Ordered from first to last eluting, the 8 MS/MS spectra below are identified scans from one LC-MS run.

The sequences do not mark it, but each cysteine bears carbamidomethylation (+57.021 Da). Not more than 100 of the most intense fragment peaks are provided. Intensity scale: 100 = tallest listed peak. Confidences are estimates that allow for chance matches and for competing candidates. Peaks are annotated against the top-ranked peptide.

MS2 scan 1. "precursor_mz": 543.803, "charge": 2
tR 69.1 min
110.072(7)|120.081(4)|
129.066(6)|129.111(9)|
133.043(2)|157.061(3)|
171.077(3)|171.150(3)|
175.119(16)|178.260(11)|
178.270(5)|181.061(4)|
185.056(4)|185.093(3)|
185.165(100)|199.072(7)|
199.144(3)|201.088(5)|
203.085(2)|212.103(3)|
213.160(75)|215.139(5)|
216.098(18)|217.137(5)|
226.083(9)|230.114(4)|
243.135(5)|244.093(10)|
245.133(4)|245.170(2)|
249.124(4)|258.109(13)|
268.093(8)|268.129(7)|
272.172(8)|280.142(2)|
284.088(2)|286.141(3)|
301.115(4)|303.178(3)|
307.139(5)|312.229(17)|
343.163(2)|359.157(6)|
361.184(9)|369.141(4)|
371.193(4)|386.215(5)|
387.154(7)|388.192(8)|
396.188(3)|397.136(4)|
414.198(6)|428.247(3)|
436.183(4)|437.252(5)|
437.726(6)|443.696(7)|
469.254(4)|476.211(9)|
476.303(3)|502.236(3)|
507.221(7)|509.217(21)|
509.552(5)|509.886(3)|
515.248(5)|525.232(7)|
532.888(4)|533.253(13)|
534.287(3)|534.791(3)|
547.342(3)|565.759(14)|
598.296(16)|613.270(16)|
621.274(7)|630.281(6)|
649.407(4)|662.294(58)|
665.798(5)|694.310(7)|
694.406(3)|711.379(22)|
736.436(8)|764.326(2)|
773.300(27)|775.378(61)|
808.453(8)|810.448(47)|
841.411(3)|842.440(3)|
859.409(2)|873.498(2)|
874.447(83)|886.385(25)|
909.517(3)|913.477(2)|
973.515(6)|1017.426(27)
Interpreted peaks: y_1 +R (175.119) | y_2 +P (272.172) | y_3 +N (386.215) | y_4 +M(ox) (533.253) | y_5 +E (662.294) | y_6 +I (775.378) | y_6++ (388.192) | y_7 +V (874.447) | y_7++ (437.726) | y_8 +V (973.515) | b_2 +LV (213.160) | b_3 +V (312.229) | y_4-CH4SO (469.254) | y_5-CH4SO (598.296) | y_6-CH4SO (711.379) | y_7-CH4SO (810.448) | y_8-CH4SO (909.517) | a_2 (185.165) | internal VV-CO (171.150) | internal VV (199.144) | internal NP (212.103) | internal IE-CO (215.139) | internal IE (243.135)
First choice: LVVIEM(ox)NPR
Confidence: 99%
Likely co-fragmented peptide: NEGAEIMLCHDADR/3 at m/z 544.24, with b_2 (244.093) | b_3 (301.115) | y_3 (361.184) | y_4 (476.211) | y_5 (613.270) | y_6 (773.300) | y_7 (886.385) | y_8 (1017.426)

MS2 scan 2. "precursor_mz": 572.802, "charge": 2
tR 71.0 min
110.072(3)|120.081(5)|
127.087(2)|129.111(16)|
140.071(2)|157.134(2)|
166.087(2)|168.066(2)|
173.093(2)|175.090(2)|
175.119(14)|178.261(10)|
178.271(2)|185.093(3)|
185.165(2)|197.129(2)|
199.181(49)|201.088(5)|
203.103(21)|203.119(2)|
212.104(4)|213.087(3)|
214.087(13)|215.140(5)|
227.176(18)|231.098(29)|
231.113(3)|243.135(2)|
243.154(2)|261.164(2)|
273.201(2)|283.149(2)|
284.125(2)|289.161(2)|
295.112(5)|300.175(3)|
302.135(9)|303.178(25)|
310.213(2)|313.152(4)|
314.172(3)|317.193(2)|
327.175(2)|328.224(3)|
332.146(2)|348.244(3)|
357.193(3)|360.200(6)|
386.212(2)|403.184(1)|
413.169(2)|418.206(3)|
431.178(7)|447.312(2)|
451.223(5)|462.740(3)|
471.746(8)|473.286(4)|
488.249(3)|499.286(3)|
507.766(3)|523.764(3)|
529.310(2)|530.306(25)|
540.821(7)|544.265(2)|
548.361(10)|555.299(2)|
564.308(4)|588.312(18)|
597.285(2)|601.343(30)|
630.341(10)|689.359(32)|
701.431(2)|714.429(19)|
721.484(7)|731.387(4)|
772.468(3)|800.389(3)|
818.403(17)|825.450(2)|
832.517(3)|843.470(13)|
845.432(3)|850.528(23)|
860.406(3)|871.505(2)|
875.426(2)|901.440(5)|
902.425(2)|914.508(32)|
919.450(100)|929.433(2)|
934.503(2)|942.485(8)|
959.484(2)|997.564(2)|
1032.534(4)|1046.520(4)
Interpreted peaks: y_1 +R (175.119) | y_2 +N (289.161) | y_3 +A (360.200) | y_4 +I (473.286) | y_5 +G (530.306) | y_6 +A (601.343) | y_7 +L (714.429) | y_8 +E (843.470) | y_9 +A (914.508) | b_2 +TE (231.098) | b_3 +A (302.135) | b_4 +E (431.178) | b_5 +L (544.265) | b_2-H2O (213.087) | b_3-H2O (284.125) | b_4-H2O (413.169) | b_6-H2O (597.285) | a_2 (203.103) | a_4 (403.184) | internal AEL (314.172)
First choice: TEAELAGIANR
Confidence: 99%
Likely co-fragmented peptide: LITETGLDQR/2 at m/z 573.31, with b_2 (227.176) | y_2 (303.178) | b_3 (328.224) | y_3 (418.206) | y_5 (588.312) | y_6 (689.359) | y_7 (818.403) | y_8 (919.450) | y_9 (1032.534)

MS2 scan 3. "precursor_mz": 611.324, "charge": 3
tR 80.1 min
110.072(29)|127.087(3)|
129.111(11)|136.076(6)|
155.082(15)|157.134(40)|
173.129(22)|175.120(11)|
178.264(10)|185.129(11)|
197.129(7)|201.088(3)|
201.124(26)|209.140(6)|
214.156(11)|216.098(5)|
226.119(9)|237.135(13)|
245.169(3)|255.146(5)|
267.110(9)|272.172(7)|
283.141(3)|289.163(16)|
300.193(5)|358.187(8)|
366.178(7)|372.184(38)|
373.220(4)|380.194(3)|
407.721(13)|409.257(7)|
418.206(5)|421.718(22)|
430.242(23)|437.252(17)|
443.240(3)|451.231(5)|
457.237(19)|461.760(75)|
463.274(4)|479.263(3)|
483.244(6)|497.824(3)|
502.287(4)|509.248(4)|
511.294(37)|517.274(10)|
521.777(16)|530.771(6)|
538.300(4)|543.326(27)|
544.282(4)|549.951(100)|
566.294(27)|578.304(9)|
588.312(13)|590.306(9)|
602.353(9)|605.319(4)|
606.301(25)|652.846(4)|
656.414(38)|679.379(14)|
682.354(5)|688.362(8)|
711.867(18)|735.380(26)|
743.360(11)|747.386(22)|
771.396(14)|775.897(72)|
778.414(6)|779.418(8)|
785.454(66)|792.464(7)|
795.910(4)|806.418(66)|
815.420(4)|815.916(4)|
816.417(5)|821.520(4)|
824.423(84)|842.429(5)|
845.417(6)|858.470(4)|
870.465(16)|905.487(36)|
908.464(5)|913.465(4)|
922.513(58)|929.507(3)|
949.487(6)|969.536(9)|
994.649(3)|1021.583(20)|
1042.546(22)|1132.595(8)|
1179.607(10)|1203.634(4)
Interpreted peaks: y_1 +R (175.120) | y_2 +N (289.163) | y_3 +E (418.206) | y_4 +V (517.274) | y_5 +A (588.312) | y_6 +F (735.380) | y_7 +A (806.418) | y_8 +V (905.487) | y_9 +H (1042.546) | y_9++ (521.777) | y_10 +H (1179.607) | y_10++ (590.306) | y_13++ +GSV (711.867) | y_14++ +A (747.386) | y_15++ +G (775.897) | y_16++ +P (824.423) | y_16+++ (549.951) | b_2 +AL (185.129) | y_16-H2O++ (815.420) | y_16-NH3++ (815.916) | a_2 (157.134) | parent-H2O+++ (605.319) | internal AGS (216.098) | internal PGA (226.119) | internal PGAG (283.141) | Imm-H (110.072) | y_16-NH3++ M+1 (816.417)
First choice: ALPGAGSVHHVAFAVENR
Confidence: 99%
Likely co-fragmented peptide: SIVHEIIGTPR/2 at m/z 611.35, with b_2 (201.124) | y_2 (272.172) | b_3 (300.193) | y_3 (373.220) | y_4 (430.242) | b_4 (437.252) | y_5 (543.326) | b_5 (566.294) | y_6 (656.414) | b_6 (679.379) | y_7 (785.454) | b_7 (792.464) | y_8 (922.513) | y_9 (1021.583)

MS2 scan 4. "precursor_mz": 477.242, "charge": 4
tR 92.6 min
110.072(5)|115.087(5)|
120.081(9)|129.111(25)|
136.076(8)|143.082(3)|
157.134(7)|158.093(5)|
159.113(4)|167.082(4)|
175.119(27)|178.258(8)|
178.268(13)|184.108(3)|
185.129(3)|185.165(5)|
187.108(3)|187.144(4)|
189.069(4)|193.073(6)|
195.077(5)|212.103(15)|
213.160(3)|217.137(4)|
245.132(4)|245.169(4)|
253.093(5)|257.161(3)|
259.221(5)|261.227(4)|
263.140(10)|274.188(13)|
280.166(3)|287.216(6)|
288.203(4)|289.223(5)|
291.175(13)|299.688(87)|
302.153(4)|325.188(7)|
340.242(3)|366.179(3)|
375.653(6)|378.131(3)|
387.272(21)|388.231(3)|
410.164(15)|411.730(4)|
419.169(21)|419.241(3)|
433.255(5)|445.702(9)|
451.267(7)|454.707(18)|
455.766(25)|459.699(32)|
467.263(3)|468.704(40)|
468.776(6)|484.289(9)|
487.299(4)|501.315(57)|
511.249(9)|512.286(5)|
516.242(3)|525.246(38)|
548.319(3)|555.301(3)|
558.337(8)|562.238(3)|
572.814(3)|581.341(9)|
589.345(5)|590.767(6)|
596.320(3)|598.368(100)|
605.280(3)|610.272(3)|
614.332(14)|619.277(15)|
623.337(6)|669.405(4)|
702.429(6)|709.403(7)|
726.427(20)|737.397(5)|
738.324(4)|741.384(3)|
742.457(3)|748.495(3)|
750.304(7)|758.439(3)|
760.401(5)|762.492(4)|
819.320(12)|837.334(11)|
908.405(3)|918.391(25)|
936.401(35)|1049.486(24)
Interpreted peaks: y_1 +R (175.119) | y_2 +V (274.188) | y_3 +I (387.272) | y_4 +N (501.315) | y_5 +P (598.368) | y_5++ (299.688) | y_6 +A (669.405) | y_7 +G (726.427) | y_14++ (741.384) | b_5 (562.238) | b_7 +GM (750.304) | b_7++ (375.653) | b_8 +S (837.334) | b_8++ (419.169) | b_9 +V (936.401) | b_9++ (468.704) | b_10 +L (1049.486) | b_10++ (525.246) | b_11++ +M (590.767) | b_12++ +G (619.277) | y_1-NH3 (158.093) | y_2-NH3 (257.161) | y_4-NH3 (484.289) | y_5-NH3 (581.341) | y_5-NH3++ (291.175) | y_7-NH3 (709.403) | b_8-H2O (819.320) | b_8-H2O++ (410.164) | b_9-H2O (918.391) | b_9-H2O++ (459.699) | b_10-H2O++ (516.242) | b_12-H2O++ (610.272) | a_9 (908.405) | internal SV-CO (159.113) | internal PN-CO (184.108) | internal VL-CO (185.165) | internal SV (187.108) | internal GM (189.069) | internal PN (212.103) | internal VL (213.160) | internal LM-CO (217.137) | internal LM (245.132) | internal LMG (302.153) | internal PNI (325.188) | Imm-H (110.072)
First choice: ASHEHGMSVLMGAPNIVR
Confidence: 99%

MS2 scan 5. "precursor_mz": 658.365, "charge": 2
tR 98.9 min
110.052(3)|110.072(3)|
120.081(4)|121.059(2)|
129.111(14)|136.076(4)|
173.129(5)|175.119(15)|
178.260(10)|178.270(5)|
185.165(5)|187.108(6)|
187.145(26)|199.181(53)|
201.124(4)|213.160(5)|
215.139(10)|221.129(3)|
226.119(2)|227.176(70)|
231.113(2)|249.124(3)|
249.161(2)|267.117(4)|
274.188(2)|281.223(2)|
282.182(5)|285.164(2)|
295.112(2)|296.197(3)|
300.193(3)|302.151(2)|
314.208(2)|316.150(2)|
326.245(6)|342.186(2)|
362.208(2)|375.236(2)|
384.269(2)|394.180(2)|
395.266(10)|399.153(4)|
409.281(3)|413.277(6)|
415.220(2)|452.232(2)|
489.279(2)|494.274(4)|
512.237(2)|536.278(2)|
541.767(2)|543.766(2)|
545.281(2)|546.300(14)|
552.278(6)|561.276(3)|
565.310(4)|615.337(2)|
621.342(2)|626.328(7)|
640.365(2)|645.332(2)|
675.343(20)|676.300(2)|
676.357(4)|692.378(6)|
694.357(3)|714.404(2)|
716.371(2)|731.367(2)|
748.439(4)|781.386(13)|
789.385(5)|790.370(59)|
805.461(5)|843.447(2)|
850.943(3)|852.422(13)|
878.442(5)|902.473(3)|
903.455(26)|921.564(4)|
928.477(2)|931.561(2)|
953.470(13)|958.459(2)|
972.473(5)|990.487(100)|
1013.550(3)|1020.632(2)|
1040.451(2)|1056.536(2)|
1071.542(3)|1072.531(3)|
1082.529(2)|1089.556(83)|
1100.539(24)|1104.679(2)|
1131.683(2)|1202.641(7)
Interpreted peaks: y_1 +R (175.119) | y_2 +V (274.188) | y_3 +T (375.236) | y_4 +N (489.279) | y_5 +G (546.300) | y_6 +E (675.343) | y_7 +D (790.370) | y_8 +I (903.455) | y_8++ (452.232) | y_9 +S (990.487) | y_10 +V (1089.556) | y_10++ (545.281) | y_11 +L (1202.641) | b_2 +IL (227.176) | b_3 +V (326.245) | b_4 +S (413.277) | y_9-H2O (972.473) | y_10-H2O (1071.542) | y_10-NH3 (1072.531) | y_10-H2O++ (536.278) | b_4-H2O (395.266) | a_2 (199.181) | internal SI-CO (173.129) | internal LV-CO (185.165) | internal VS (187.108) | internal SI (201.124) | internal LV (213.160) | internal LVS-H2O (282.182) | internal LVS (300.193) | internal SID (316.150) | internal VSID (415.220)
First choice: ILVSIDEGNTVR
Confidence: 99%
Likely co-fragmented peptide: TIFTASEAGVYR/2 at m/z 657.84, with b_2 (215.139) | b_3 (362.208) | y_4 (494.274) | y_5 (565.310) | y_6 (694.357) | y_7 (781.386) | y_8 (852.422) | y_9 (953.470) | y_10 (1100.539)

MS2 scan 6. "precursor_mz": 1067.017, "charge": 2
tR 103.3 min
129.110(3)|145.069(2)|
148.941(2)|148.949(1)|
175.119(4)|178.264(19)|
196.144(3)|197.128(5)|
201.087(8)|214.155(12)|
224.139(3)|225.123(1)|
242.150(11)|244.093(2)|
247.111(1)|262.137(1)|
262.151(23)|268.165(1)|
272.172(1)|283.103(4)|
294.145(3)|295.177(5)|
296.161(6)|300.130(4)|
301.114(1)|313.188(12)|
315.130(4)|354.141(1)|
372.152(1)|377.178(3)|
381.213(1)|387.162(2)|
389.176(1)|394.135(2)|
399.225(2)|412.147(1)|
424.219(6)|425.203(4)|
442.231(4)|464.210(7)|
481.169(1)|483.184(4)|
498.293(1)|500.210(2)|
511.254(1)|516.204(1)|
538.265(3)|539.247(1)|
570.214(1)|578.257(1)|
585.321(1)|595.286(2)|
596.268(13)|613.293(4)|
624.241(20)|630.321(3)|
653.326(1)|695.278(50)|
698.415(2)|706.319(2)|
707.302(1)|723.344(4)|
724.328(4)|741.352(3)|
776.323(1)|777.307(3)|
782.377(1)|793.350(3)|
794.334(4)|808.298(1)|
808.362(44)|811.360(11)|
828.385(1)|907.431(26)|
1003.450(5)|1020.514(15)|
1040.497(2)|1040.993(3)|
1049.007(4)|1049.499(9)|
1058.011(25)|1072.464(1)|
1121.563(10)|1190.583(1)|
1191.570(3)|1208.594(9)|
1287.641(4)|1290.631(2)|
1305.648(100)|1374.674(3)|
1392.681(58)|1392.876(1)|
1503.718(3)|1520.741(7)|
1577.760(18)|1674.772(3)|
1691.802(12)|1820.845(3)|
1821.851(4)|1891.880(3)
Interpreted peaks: y_1 +R (175.119) | y_2 +S (262.151) | y_3 +D (377.178) | y_4 +S (464.210) | y_5 +C (624.241) | y_6 +A (695.278) | y_7 +I (808.362) | y_8 +V (907.431) | y_9 +L (1020.514) | y_10 +T (1121.563) | y_11 +S (1208.594) | y_12 +P (1305.648) | y_12++ (653.326) | y_13 +S (1392.681) | y_14 +Q (1520.741) | y_15 +G (1577.760) | y_16 +N (1691.802) | y_17 +E (1820.845) | y_18 +A (1891.880) | b_2 +QL (242.150) | b_3 +A (313.188) | b_4 +E (442.231) | b_6 +NG (613.293) | b_7 +Q (741.352) | b_8 +S (828.385) | y_11-H2O (1190.583) | y_11-NH3 (1191.570) | y_12-H2O (1287.641) | y_13-H2O (1374.674) | y_14-NH3 (1503.718) | y_16-NH3 (1674.772) | b_2-H2O (224.139) | b_2-NH3 (225.123) | b_3-H2O (295.177) | b_3-NH3 (296.161) | b_4-H2O (424.219) | b_4-NH3 (425.203) | b_5-H2O (538.265) | b_5-NH3 (539.247) | b_6-H2O (595.286) | b_6-NH3 (596.268) | b_7-H2O (723.344) | b_7-NH3 (724.328) | b_8-NH3 (811.360) | a_2 (214.155) | parent-H2O++ (1058.011) | internal AE (201.087) | internal EN (244.093) | internal ENG-H2O (283.103) | internal NGQ (300.130) | internal ENG (301.114) | internal AEN (315.130) | internal AENG (372.152) | internal NGQS (387.162) | internal PSTL (399.225) | internal PSTLV (498.293) | y_17 M+1 (1821.851)
First choice: QLAENGQSPSTLVIACSDSR
Confidence: 99%

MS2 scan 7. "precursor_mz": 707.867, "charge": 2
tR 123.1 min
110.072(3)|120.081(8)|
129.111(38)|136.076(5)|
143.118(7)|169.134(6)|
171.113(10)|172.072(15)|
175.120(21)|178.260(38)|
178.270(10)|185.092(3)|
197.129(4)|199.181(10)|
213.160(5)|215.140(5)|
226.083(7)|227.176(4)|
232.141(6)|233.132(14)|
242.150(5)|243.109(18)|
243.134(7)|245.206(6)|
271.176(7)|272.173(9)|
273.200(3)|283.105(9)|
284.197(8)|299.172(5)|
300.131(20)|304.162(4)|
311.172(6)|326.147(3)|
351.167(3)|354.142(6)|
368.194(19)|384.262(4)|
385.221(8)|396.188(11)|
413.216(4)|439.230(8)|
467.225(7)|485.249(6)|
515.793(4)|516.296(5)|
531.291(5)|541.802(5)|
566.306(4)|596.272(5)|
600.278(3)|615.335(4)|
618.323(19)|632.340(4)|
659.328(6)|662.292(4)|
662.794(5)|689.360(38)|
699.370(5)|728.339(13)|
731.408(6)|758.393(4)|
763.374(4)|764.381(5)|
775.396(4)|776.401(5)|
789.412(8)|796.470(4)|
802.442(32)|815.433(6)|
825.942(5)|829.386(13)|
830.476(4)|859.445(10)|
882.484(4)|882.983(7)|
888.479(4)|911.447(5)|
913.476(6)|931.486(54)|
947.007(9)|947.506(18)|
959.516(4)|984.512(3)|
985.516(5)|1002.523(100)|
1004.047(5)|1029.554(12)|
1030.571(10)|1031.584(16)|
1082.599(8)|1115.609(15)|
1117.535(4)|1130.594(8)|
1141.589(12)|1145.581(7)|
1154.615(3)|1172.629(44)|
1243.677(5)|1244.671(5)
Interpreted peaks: y_1 +R (175.120) | y_2 +E (304.162) | y_4 +NL (531.291) | y_5 +S (618.323) | y_6 +A (689.360) | y_7 +I (802.442) | y_8 +E (931.486) | y_9 +A (1002.523) | y_10 +L (1115.609) | y_11 +G (1172.629) | y_12 +A (1243.677) | b_2 +NG (172.072) | b_3 +A (243.109) | b_4 +G (300.131) | b_5 +L (413.216) | y_8-H2O (913.476) | y_9-H2O (984.512) | y_11-H2O (1154.615) | b_3-NH3 (226.083) | b_4-NH3 (283.105) | b_5-NH3 (396.188) | b_6-NH3 (467.225) | b_7-NH3 (596.272) | a_5 (385.221) | internal GL-CO (143.118) | internal GL (171.113) | internal EI-CO (215.140) | internal AGL (242.150) | internal EI (243.134) | internal GAGL (299.172) | y_12 M+1 (1244.671)
First choice: NGAGLAEIASNLER
Confidence: 99%

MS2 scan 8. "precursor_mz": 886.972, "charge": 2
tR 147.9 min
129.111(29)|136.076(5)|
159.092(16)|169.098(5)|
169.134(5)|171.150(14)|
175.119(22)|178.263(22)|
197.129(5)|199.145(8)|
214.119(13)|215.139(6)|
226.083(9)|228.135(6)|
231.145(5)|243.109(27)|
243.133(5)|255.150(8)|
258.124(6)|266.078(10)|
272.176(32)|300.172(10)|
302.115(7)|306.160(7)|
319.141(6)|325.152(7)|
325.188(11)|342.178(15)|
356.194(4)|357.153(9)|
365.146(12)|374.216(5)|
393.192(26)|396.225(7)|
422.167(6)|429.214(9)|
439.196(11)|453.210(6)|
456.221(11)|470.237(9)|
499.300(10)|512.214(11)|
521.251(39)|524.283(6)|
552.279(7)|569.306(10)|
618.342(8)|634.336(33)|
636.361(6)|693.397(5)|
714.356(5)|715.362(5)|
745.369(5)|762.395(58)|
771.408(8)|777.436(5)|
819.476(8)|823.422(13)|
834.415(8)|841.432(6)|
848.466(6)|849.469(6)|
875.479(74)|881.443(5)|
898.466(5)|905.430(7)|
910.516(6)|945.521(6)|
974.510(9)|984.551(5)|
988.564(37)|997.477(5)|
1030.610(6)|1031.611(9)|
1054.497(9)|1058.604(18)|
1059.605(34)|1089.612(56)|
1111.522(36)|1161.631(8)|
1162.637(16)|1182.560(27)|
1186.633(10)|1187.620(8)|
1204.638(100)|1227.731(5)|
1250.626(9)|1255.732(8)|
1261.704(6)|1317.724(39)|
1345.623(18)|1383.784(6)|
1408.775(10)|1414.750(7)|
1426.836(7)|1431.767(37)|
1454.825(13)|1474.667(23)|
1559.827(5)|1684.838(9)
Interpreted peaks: y_1 +R (175.119) | y_2 +M (306.160) | y_3 +S (393.192) | y_4 +Q (521.251) | y_5 +I (634.336) | y_6 +Q (762.395) | y_7 +L (875.479) | y_8 +L (988.564) | y_9 +T (1089.612) | y_10 +D (1204.638) | y_11 +L (1317.724) | y_12 +N (1431.767) | y_13 +Q (1559.827) | b_2 +VN (214.119) | b_3 +Q (342.178) | b_4 +N (456.221) | b_5 +L (569.306) | b_8 +DTL (898.466) | y_6-NH3 (745.369) | y_10-H2O (1186.633) | y_10-NH3 (1187.620) | y_12-NH3 (1414.750) | y_13-H2O++ (771.408) | b_3-NH3 (325.152) | b_4-NH3 (439.196) | b_5-NH3 (552.279) | b_8-NH3 (881.443) | internal TL-H2O (197.129) | internal TL (215.139) | internal NL (228.135) | internal NQ (243.109) | internal QNL (356.194) | internal NQN (357.153) | internal NQNL (470.237)
First choice: VNQNLDTLLQIQSMR
Confidence: 99%
Likely co-fragmented peptide: WIEYAGGYTDMLAQR/2 at m/z 887.42, with b_2 (300.172) | y_3 (374.216) | b_3 (429.214) | y_5 (618.342) | y_7 (834.415) | y_8 (997.477) | y_9 (1054.497) | y_10 (1111.522) | y_11 (1182.560) | y_12 (1345.623) | y_13 (1474.667)

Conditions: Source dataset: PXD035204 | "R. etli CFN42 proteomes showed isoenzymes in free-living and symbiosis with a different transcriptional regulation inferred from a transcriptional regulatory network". Sample organism: Rhizobium etli CFN 42. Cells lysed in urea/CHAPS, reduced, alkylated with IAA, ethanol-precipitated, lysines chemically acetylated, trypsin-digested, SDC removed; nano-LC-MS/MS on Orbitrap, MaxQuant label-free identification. Cleaved with trypsin. The measurements used LTQ as the mass spectrometer and HCD for fragmentation.